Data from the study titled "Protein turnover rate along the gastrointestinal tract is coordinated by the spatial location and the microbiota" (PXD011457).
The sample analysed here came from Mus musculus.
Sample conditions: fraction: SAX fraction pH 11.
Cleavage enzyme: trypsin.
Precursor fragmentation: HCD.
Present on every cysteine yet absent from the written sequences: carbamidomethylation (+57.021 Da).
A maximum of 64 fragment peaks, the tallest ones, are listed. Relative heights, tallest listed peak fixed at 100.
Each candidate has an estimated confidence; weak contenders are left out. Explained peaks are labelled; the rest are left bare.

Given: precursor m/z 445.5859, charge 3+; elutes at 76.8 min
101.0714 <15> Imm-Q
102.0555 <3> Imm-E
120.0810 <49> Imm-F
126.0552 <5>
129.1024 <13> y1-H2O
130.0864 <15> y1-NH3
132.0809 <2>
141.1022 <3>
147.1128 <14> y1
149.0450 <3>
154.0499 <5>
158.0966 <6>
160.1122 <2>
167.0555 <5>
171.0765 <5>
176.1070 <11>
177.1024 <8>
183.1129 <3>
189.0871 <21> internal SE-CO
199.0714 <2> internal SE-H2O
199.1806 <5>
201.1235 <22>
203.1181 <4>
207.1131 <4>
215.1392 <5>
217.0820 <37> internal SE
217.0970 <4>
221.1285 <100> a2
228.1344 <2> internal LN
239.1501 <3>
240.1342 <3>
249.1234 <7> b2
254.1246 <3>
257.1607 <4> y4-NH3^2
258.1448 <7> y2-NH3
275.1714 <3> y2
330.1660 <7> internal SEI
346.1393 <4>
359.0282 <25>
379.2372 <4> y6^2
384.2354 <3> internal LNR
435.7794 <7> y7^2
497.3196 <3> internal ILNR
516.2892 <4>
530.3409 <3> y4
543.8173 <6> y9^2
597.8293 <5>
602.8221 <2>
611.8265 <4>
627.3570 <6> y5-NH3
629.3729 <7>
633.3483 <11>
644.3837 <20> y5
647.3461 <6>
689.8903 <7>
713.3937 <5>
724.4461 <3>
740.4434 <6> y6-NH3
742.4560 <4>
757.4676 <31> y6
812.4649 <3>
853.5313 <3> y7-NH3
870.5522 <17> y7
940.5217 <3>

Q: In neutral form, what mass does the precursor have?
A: 1333.736 Da, found by subtracting 1.00728 from the m/z and multiplying the difference by 3.

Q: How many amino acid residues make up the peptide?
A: A total of 11 residues.

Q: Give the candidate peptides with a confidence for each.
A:
* TFSEILNRVQK - 0.99

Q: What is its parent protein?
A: Cytoplasmic dynein 1 heavy chain 1 (Dync1h1, Q9JHU4), residues 871 to 881.

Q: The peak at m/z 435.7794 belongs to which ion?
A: The peak at m/z 435.7794 is the ion y7^2, which here means the last 7 residues (ILNRVQK), charge 2+.

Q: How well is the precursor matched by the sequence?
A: Calculated m/z 445.5857 implies an error of +0.4 ppm.

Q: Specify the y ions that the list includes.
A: y1, y2, y4, y5, y6, y7 and y9.